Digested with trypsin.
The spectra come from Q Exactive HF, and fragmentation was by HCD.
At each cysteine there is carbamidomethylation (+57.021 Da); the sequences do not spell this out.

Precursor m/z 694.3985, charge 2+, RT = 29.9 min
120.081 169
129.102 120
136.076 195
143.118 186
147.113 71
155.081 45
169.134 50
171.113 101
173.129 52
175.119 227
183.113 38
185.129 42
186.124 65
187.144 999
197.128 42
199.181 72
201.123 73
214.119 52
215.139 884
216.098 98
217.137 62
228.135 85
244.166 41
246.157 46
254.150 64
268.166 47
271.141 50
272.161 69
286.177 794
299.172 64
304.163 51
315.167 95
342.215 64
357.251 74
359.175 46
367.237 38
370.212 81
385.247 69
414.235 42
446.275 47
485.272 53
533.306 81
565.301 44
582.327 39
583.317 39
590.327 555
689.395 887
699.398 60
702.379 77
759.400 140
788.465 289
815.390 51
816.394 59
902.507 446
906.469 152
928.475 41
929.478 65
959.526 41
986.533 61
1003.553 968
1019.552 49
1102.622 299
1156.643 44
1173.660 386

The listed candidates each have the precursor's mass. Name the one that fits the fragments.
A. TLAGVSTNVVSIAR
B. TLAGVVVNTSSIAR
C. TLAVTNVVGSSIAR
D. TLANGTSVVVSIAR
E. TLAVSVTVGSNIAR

TLAVTNVVGSSIAR, listed as C. In terms of matched b and y ions, the counts are 7 for A, 8 for B, 15 for C, 7 for D and 8 for E.

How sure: confident, 99%
Ion assignments: {"187.144": "a2+", "1003.553": "y10+", "689.395": "y7+", "215.139": "b2+", "286.177": "b3+", "590.327": "y6+", "902.507": "y9+", "1173.660": "y12+", "1102.622": "y11+", "788.465": "y8+", "175.119": "y1+", "143.118": "int. AV-CO", "171.113": "int. AV", "216.098": "int. TN", "315.167": "int. VTN", "533.306": "y5+", "357.251": "a4+", "201.123": "int. VT", "272.161": "int. AVT", "385.247": "b4+", "186.124": "int. NV-CO", "254.150": "int. AVT-H2O", "342.215": "y3-NH3+", "986.533": "y10-NH3+", "699.398": "b7+", "214.119": "int. NV", "173.129": "int. VT-CO", "446.275": "y4+", "268.166": "b3-H2O+", "246.157": "y2+", "1156.643": "y12-NH3+", "197.128": "b2-H2O+", "414.235": "int. VTNV", "185.129": "int. LA", "582.327": "b6-H2O+", "183.113": "int. VT-H2O", "367.237": "b4-H2O+"}